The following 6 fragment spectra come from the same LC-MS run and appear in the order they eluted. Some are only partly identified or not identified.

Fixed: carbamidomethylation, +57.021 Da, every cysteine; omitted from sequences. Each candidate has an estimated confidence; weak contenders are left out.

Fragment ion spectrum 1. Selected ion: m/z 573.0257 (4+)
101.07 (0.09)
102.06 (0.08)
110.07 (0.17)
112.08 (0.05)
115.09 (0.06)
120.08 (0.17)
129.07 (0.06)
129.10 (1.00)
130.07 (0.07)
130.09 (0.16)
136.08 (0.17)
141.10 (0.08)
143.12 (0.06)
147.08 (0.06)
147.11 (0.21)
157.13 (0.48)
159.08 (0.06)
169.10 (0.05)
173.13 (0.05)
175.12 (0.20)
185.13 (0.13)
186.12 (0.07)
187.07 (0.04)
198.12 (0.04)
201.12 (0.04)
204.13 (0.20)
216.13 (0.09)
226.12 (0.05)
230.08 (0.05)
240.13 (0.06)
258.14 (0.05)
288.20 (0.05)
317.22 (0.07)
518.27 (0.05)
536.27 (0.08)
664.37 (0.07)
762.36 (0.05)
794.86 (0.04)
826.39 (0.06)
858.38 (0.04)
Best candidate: ALSSSKQSSSSRDDNM[Oxidation]FQIGK
Reliability: 0.90
Matched intensity: 55% | Bonds covered: 4 of 20 | Order not shown by the fragments: A1-L2, S3-Q18
Ion assignments: 101.07: immonium Q; 120.08: immonium F; 129.10: y1-H2O; 130.09: y1-NH3; 147.11: y1; 157.13: a2; 185.13: b2; 186.12: y2-H2O; 204.13: y2; 317.22: y3

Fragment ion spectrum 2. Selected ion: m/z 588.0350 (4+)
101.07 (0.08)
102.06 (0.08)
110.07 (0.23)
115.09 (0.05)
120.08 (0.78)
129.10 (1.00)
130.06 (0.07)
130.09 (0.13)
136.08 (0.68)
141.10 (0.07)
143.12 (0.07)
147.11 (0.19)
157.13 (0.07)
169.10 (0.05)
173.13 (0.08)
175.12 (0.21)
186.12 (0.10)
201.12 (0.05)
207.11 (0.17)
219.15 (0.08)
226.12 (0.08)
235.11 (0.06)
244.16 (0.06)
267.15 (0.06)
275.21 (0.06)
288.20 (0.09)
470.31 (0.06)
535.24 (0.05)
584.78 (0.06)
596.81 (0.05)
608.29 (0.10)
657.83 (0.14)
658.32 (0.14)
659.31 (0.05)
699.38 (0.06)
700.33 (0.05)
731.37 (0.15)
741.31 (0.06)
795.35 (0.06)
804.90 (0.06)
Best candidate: GKM[Oxidation]SSYAFFVQTCREEHKK
Reliability: 0.90
Matched intensity: 72% | Bonds covered: 7 of 18 | Order not shown by the fragments: G1-K2, M3-A7, Q11-H17
Ion assignments: 101.07: immonium Q; 102.06: immonium E; 110.07: immonium H; 120.08: immonium F; 129.10: y1-H2O; 130.09: y1-NH3; 136.08: immonium Y; 147.11: y1; 169.10: b2-NH3; 186.12: b2; 207.11: internal YA-CO; 235.11: internal YA; 275.21: y2; 608.29: y9++; 657.83: y10++; 731.37: y11++; 741.31: b7; 804.90: y12++

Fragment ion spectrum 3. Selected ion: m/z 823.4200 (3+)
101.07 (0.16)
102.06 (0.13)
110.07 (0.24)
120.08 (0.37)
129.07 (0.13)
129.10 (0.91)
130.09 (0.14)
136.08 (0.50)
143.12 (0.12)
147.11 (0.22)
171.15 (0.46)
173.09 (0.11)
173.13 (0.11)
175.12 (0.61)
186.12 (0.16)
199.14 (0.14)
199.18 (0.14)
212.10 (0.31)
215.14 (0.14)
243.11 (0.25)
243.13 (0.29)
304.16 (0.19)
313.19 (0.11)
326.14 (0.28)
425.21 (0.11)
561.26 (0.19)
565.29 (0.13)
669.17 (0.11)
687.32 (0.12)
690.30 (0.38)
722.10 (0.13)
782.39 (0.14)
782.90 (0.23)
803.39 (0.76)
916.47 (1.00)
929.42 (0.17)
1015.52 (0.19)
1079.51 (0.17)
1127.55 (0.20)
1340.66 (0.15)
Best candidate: VVNQGTGKDLDPNNVIIEQEER with an M+1 precursor
Reliability: 0.90
Matched intensity: 61% | Bonds covered: 11 of 21 | Order not shown by the fragments: Q4-D11, P12-N13, Q19-E20
Ion assignments: 101.07: immonium Q; 102.06: immonium E; 171.15: a2; 175.12: y1; 186.12: internal GK; 199.14: b2; 212.10: internal PN; 215.14: internal IE-CO; 243.11: internal NQ; 243.13: internal IE; 304.16: y2; 313.19: b3; 326.14: internal PNN; 425.21: internal PNNV; 561.26: y4; 565.29: y9++; 690.30: y5; 803.39: y6; 916.47: y7; 1015.52: y8; 1127.55: b11; 1340.66: y11

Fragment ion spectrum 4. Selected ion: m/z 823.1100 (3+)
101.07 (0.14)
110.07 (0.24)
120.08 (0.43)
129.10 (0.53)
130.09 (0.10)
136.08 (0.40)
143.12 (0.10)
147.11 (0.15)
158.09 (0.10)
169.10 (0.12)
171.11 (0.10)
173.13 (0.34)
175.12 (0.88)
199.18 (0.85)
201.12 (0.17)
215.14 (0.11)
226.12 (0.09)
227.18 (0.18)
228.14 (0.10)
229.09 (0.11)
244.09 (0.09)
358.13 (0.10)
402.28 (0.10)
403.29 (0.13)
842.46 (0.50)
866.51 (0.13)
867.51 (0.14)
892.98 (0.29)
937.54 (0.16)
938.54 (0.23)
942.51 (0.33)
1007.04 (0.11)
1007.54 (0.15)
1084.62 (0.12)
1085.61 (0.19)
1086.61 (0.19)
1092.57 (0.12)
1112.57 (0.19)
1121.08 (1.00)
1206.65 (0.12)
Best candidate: IIGGNEVTPHSRPYMVLLSLDR
Reliability: 0.90
Matched intensity: 67% | Bonds covered: 8 of 21 | Order not shown by the fragments: G4-N5, P9-R12, P13-D21
Ion assignments: 110.07: immonium H; 136.08: immonium Y; 143.12: internal IG-CO; 158.09: y1-NH3; 171.11: internal IG; 173.13: internal VT-CO; 175.12: y1; 199.18: a2; 201.12: internal VT; 227.18: b2; 228.14: internal IGG; 229.09: internal GGN; 244.09: internal NE; 842.46: y14++; 892.98: y15++; 942.51: y16++; 1007.04: y17++; 1007.54: y17++ isotope; 1092.57: y19++; 1112.57: y20-NH3++; 1121.08: y20++; 1206.65: y10

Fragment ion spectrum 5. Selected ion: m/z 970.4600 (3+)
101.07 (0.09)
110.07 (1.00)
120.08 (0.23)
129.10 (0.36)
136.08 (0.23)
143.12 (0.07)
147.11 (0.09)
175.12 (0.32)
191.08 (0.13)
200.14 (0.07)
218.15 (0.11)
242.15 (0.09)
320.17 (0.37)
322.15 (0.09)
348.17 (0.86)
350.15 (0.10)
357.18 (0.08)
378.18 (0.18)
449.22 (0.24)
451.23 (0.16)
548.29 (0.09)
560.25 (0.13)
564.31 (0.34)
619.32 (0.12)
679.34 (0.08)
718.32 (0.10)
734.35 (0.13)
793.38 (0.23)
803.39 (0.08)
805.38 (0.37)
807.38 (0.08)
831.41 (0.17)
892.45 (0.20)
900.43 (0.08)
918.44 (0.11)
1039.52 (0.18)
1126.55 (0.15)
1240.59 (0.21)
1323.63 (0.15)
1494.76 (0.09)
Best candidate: QVHPDTGISSKAM[Oxidation]GIMNSFVNDIFER
Reliability: 0.50
Could also be: QVHPDTGISSKAMGIM[Oxidation]NSFVNDIFER, probability 0.40
The peaks do not settle the modification site.
Ion assignments for the leading candidate: 101.07: a1; 110.07: immonium H; 120.08: immonium F; 175.12: y1; 200.14: a2; 348.17: b3-NH3; 350.15: internal HPD; 449.22: internal VHPD; 451.23: y3; 560.25: b5-NH3; 564.31: y4; 679.34: y5; 718.32: b7-NH3; 734.35: y12-NH3++; 793.38: y6; 892.45: y7; 1039.52: y8; 1126.55: y9; 1240.59: y10

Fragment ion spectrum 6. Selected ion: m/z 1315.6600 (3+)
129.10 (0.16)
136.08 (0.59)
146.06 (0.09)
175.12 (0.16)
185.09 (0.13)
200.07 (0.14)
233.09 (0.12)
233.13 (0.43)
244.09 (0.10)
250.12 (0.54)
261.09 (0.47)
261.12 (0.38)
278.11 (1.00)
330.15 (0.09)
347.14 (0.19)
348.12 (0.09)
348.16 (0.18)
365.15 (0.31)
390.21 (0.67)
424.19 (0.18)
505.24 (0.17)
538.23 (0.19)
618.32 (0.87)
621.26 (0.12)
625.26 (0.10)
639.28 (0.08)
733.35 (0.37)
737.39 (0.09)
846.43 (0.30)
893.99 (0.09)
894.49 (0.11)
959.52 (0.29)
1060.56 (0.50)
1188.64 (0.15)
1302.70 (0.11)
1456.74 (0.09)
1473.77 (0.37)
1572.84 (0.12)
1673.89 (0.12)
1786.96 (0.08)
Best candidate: NYSPYYNTIDDLKDQIVDLTVGNNKTLLDIDNTR with an M+1 precursor
Reliability: 0.85
Matched intensity: 92% | Bonds covered: 16 of 33 | Order not shown by the fragments: N1-Y2, P4-Y5, Y6-D18, G22-N23, N24-K25, N32-T33
Ion assignments: 136.08: immonium Y; 175.12: y1; 185.09: internal SP; 233.13: internal PY-CO; 244.09: internal DQ; 250.12: a2; 261.09: b2-NH3; 261.12: internal PY; 278.11: b2; 330.15: internal YSP-H2O; 347.14: b3-H2O; 348.12: b3-NH3; 348.16: internal YSP; 365.15: b3; 390.21: y3; 424.19: internal PYY; 505.24: y4; 538.23: internal PYYN; 618.32: y5; 625.26: b5; 639.28: internal PYYNT; 733.35: y6; 737.39: y13++; 846.43: y7; 893.99: y16++; 894.49: y16++ isotope; 959.52: y8; 1060.56: y9; 1302.70: y11; 1456.74: y13-NH3; 1473.77: y13; 1572.84: y14; 1673.89: y15; 1786.96: y16

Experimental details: Sampled organism(s): Homo sapiens. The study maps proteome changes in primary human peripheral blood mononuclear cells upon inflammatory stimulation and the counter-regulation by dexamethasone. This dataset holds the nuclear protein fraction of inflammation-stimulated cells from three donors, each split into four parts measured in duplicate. Proteolysis: trypsin. Peptide fragmentation: HCD.